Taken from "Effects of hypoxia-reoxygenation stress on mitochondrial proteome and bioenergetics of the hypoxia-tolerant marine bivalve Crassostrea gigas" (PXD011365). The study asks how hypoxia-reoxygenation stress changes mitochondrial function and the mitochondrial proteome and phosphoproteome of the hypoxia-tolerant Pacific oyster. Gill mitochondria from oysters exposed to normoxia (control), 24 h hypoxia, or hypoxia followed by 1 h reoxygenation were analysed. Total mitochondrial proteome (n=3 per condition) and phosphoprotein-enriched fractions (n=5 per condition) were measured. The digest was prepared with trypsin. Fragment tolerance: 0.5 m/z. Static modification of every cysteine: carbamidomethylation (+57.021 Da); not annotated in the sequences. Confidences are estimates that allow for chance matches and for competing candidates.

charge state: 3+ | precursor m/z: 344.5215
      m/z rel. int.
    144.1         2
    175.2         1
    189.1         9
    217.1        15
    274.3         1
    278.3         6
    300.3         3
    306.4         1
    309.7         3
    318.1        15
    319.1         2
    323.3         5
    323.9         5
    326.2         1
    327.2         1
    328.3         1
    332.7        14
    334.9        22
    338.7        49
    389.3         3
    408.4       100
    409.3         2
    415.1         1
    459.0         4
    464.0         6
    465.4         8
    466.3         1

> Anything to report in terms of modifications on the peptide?
None.

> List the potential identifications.
DTFLAHSLK (high, 98%)

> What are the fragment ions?
y7^2	408.4
p-H2O^3	338.7
y6^2	334.9
b2	217.1
a2	189.1
y5^2	278.3
y8^2	459.0

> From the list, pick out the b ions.
b2.

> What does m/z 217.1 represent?
Assignment for m/z 217.1: b2, i.e. the first 2 residues (DT), charge 1+.

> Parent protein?
TraB domain-containing protein (A0A8W8M6V3), residues 312 to 320 (other genes whose proteins hold it: 5).

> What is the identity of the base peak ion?
The ion y7^2 gives the peak at m/z 408.4; it corresponds to the last 7 residues (FLAHSLK), charge 2+.